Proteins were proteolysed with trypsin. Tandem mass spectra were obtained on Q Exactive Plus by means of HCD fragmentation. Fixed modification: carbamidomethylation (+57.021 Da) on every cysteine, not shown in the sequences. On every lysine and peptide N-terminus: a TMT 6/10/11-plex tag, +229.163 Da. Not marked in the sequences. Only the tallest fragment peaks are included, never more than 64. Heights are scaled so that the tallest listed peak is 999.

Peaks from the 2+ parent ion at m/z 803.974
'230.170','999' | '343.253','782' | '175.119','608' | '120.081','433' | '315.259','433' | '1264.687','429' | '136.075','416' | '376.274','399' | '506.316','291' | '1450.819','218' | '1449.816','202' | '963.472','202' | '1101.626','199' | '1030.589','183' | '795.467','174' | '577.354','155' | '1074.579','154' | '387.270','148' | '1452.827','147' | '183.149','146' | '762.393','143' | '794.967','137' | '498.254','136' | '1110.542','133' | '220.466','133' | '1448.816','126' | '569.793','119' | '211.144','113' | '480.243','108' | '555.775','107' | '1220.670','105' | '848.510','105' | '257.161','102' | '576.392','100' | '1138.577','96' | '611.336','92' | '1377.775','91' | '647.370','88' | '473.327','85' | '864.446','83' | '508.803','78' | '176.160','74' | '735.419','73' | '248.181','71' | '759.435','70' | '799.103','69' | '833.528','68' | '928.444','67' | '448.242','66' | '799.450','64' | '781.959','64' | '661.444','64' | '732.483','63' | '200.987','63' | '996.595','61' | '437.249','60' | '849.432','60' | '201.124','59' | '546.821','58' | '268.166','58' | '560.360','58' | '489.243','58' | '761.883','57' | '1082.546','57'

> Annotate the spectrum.
y1+ = 175.119, y3+ = 387.270, y7+ = 759.435, y10+ = 1030.589, y11+ = 1101.626, y12+ = 1264.687, b1+ = 343.253, b2+ = 506.316, b3+ = 577.354, b5+ = 735.419, b6+ = 848.510, b10+ = 1220.670, y2-NH3+ = 257.161, a1+ = 315.259, prec-H2O++ = 794.967, internal LS = 201.124, immonium Y = 136.075, whole tag = 230.170, prec-H2O++ isotope = 795.467

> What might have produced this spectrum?
IYAGTLSVGEIVR - high, 99%